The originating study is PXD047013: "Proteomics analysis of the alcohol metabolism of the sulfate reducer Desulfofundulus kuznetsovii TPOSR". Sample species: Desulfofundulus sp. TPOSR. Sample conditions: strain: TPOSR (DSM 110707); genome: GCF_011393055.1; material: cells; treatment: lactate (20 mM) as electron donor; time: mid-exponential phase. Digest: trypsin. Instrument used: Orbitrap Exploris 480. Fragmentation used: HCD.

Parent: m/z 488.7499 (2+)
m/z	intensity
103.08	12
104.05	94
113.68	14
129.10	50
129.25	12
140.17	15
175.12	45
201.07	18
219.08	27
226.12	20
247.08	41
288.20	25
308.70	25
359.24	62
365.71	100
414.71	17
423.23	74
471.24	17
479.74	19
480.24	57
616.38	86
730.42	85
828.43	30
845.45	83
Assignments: 365.71 [y6^2], 104.05 [M immonium], 616.38 [y5], 730.42 [y6], 845.45 [y7], 423.23 [y7^2], 359.24 [y3], 480.24 [prec-NH3^2], 175.12 [y1], 247.08 [b2], 828.43 [y7-NH3], 219.08 [a2], 308.70 [y5^2], 288.20 [y2], 479.74 [prec-H2O^2], 414.71 [y7-NH3^2]
Likeliest peptide: MDNKEALR
Probability correct: 99%
Modified residues: none
Precursor mass error: +4.6 ppm
Intensity explained: 85%
Bonds covered: 6 of 7
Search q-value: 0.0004
Neutral mass: 975.485 Da